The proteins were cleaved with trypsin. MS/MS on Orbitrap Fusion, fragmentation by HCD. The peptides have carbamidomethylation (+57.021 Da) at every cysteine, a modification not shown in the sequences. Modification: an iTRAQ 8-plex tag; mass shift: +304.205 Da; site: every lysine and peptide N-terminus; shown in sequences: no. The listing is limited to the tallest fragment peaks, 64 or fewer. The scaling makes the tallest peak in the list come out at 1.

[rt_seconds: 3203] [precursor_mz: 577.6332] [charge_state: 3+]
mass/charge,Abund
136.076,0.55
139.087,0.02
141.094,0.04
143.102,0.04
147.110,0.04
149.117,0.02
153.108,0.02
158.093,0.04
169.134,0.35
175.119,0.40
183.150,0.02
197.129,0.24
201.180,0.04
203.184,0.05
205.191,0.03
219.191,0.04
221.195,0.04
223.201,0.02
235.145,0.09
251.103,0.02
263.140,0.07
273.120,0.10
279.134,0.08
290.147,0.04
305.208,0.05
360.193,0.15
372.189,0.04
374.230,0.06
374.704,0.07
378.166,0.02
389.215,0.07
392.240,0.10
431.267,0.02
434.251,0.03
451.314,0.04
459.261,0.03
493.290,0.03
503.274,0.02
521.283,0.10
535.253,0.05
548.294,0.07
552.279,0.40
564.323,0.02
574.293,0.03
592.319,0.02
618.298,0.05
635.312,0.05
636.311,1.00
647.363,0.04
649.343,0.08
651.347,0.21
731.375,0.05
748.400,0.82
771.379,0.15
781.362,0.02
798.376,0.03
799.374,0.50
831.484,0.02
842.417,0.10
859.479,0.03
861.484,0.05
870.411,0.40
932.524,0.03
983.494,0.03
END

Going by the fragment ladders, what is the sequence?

The neutral mass calculated from the precursor m/z 577.6332 and charge 3+ is 1729.878 Da.

Series: y; read from: C-terminus; start: water plus a proton (19.018):
y1 175.119: +156.101 = R
y2 290.147: +115.028 = D
y3 389.215: +99.068 = V
y4 552.279: +163.064 = Y
y5 651.347: +99.068 = V
y6 748.400: +97.053 = P
y7 861.484: +113.084 = L/I
y8 932.524: +71.040 = A
Spacing between the final y ion and MH+: 798.36 = unidentified residues

Reading the b ions from the N-terminus, with a proton (1.007) as the start:
b1 392.240: +391.233 = S with the terminal +304.21
b2 521.283: +129.043 = E
b3 636.311: +115.028 = D
b4 799.374: +163.063 = Y
b5 870.411: +71.037 = A
b6 983.494: +113.083 = L/I

The spectrum matches SEDYALPVYVDR, whose calculated mass is 1729.883 Da. The steps do not tell L from I, so the letters chosen there are not shown by the ladders.

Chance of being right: 0.99
Fragment assignments: 175.119 [y1]; 290.147 [y2]; 389.215 [y3]; 552.279 [y4]; 651.347 [y5]; 748.400 [y6]; 374.704 [y6²⁺]; 861.484 [y7]; 932.524 [y8]; 548.294 [y9²⁺]; 392.240 [b1]; 521.283 [b2]; 636.311 [b3]; 799.374 [b4]; 870.411 [b5]; 983.494 [b6]; 158.093 [y1-NH3]; 273.120 [y2-NH3]; 372.189 [y3-NH3]; 535.253 [y4-NH3]; 731.375 [y6-NH3]; 503.274 [b2-H2O]; 618.298 [b3-H2O]; 781.362 [b4-H2O]; 493.290 [a2]; 771.379 [a4]; 842.417 [a5]; 169.134 [internal-PV-CO]; 197.129 [internal-PV]; 235.145 [internal-VY-CO]; 263.140 [internal-VY]; 360.193 [internal-PVY]; 378.166 [internal-YVD]; 459.261 [internal-PVYV]; 136.076 [Imm-Y]